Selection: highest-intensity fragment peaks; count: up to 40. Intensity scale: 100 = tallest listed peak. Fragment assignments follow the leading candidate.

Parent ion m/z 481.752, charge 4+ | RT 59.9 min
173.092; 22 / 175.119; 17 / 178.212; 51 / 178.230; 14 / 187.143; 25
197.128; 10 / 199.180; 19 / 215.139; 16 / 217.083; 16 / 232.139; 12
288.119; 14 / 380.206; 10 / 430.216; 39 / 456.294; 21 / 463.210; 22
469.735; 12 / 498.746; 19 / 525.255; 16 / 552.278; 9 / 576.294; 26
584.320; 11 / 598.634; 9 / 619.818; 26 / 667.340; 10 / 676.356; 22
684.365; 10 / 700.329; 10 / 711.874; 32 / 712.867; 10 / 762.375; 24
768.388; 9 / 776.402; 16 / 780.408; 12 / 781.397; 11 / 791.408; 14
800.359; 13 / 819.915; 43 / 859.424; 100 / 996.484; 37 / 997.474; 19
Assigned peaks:
175.119,y1
463.210,y3
576.294,y4
762.375,y5
859.424,y6
430.216,y6(2+)
996.484,y7
498.746,y7(2+)
619.818,y8(2+)
676.356,y9(2+)
711.874,y10(2+)
776.402,y11(2+)
819.915,y12(2+)
215.139,b2
197.128,b2-18
187.143,a2
173.092,internal TA
217.083,internal SE
288.119,internal ASE
380.206,internal K(gg)H
Proposed peptide: ITASEALK(gg)HPWIC(cam)QR
Certainty: confident
Intensity explained: 65% | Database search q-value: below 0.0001 | Source protein: Calcium/calmodulin-dependent protein kinase type II subunit delta (CAMK2D, Q13557) | Location: 261-275 | Precursor neutral mass: 1922.979 Da

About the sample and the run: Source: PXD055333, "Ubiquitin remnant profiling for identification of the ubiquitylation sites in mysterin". Organism of origin: Homo sapiens. Sample details: strain: HEK293T; material: cells; genotype: mysterin RING finger mutant (H4014N) overexpression; extract: K-ε-GG ubiquitin remnant peptide enrichment. enzyme=trypsin. Spectra were recorded on Orbitrap Fusion Lumos using HCD fragmentation.